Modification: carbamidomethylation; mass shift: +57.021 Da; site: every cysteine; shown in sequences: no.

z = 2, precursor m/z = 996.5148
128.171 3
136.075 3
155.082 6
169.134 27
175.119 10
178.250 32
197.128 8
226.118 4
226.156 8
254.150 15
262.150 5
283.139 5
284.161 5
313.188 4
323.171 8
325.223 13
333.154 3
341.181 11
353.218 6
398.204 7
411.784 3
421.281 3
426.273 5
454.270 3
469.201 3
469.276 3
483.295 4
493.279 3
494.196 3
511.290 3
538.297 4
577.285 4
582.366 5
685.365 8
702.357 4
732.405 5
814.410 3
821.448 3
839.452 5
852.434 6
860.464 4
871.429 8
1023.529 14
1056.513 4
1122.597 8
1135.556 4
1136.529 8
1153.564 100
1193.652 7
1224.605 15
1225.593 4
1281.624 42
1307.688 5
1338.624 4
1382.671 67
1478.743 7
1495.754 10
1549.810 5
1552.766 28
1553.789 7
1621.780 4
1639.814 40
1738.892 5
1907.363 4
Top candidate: VGPVSGITGAPGQGEFYLSR
Certainty: very strong, 99%
Calculated monoisotopic mass: 1991.0112 Da
Intensity explained: 73%
Bonds covered: 15 of 19
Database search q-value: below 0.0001
Ion assignments: y1 at 175.119 | y2 at 262.150 | y4 at 538.297 | y5 at 685.365 | y6 at 814.410 | y7 at 871.429 | y9 at 1056.513 | y10 at 1153.564 | y10++ at 577.285 | y11 at 1224.605 | y12 at 1281.624 | y13 at 1382.671 | y14 at 1495.754 | y15 at 1552.766 | y16 at 1639.814 | y17 at 1738.892 | b3 at 254.150 | b4 at 353.218 | y10-H2O at 1135.556 | y10-NH3 at 1136.529 | y16-H2O at 1621.780 | b10-H2O at 821.448 | a3 at 226.156 | a4 at 325.223 | internal GP at 155.082 | internal PV-CO at 169.134 | internal PV at 197.128 | internal GAP at 226.118 | internal PGQ at 283.139 | internal PVS at 284.161 | internal GPVS at 341.181 | internal PVSGI at 454.270 | internal PGQGE at 469.201 | imm. Y at 136.075

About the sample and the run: The material is from Moorella thermoacetica ATCC 39073. Recorded for this sample: strain: ATCC 39073. The proteins underwent trypsin digestion. Instrument = Orbitrap Fusion Lumos; fragmentation = HCD.